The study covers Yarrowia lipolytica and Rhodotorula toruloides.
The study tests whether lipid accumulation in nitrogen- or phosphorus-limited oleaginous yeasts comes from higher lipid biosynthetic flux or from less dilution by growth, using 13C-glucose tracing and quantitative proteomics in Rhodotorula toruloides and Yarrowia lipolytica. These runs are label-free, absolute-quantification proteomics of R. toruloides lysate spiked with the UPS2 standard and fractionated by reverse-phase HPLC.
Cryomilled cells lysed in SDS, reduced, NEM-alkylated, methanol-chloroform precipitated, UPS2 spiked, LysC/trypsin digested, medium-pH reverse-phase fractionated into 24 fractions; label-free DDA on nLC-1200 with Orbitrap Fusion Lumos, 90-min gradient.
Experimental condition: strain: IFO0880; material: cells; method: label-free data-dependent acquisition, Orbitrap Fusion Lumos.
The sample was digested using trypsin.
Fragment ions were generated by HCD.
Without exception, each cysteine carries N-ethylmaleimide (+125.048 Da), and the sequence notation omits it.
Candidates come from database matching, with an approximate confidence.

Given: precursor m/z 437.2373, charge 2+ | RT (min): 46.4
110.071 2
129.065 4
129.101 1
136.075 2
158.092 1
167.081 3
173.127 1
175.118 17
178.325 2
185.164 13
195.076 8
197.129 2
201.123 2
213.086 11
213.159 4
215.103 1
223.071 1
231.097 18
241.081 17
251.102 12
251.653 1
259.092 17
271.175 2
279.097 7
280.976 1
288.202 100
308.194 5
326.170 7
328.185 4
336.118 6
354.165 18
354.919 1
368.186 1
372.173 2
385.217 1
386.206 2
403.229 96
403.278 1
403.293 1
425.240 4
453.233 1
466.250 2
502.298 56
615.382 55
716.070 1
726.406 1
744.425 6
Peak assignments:
y2: 288.202
y3: 403.229
y4: 502.298
y5: 615.382
a2: 231.097
b3-H2O: 354.165
b2-H2O: 241.081
b2: 259.092
y1: 175.118
int(LV-CO): 185.164
y6: 744.425
y5²⁺: 308.194
int(LV): 213.159
int(LVD): 328.185
y2-NH3: 271.175
b3: 372.173
y3-NH3: 386.206
y4²⁺: 251.653
y1-NH3: 158.092
b4-H2O: 453.233
y3-H2O: 385.217
y6-H2O: 726.406
int(VD): 215.103
Best candidate: EELVDLR (0.50); else EELVDIR (0.50)
These differ only by I and L, which have the same mass.